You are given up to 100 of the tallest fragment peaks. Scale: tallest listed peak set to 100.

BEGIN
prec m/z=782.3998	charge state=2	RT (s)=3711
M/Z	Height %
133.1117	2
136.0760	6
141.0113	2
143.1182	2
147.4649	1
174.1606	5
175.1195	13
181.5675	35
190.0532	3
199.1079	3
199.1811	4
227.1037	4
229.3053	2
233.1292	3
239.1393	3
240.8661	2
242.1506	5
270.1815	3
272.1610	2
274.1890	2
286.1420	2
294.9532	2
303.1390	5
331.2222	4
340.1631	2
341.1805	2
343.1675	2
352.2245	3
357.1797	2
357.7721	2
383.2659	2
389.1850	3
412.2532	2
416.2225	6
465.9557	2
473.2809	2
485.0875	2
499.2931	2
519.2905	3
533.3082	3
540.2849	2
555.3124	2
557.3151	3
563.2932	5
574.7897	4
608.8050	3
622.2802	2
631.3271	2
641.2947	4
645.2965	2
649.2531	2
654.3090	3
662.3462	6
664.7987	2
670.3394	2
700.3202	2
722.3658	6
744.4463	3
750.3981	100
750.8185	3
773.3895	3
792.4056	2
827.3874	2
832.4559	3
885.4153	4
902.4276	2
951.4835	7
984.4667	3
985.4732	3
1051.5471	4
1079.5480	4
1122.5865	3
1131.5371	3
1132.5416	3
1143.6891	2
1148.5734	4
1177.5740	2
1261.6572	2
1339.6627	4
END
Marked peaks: y1 = 175.1195; y2 = 331.2222; y4 = 557.3151; y7 = 902.4276; y9 = 1148.5734; y9²⁺ = 574.7897; y10 = 1261.6572; y10²⁺ = 631.3271; b1 = 190.0532; b2 = 303.1390; b3 = 416.2225; b4 = 563.2932; b5 = 662.3462; y4-NH3 = 540.2849; y7-NH3 = 885.4153; y8-NH3 = 984.4667; y9-NH3 = 1131.5371; b2-CH4SO = 239.1393; b3-CH4SO = 352.2245; b4-CH4SO = 499.2931; prec-CH4SO²⁺ = 750.3981; prec-H2O²⁺ = 773.3895; y8-NH3 M+1 = 985.4732; y9-NH3 M+1 = 1132.5416
Proposed peptides:
1. [Acetyl]-M[Oxidation]IIFVSEEPERR, 99%
PTMs: acetylation on the N-terminus and oxidation on M1
Chemical formula: C68H110N18O22S
Monoisotopic mass: 1562.7763 Da
Mass error: +5.6 ppm
Share of listed intensity explained: 51%
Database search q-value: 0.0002
Measured neutral mass: 1562.785 Da
Residues the ladder does not order: S6-E8, P9-E10

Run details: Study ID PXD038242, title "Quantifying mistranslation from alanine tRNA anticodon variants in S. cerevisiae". This one is from Saccharomyces cerevisiae. Sample conditions: material: cells; medium: medium lacking leucine and uracil. The digest was prepared with trypsin. How were the spectra acquired? On Orbitrap Eclipse, using HCD.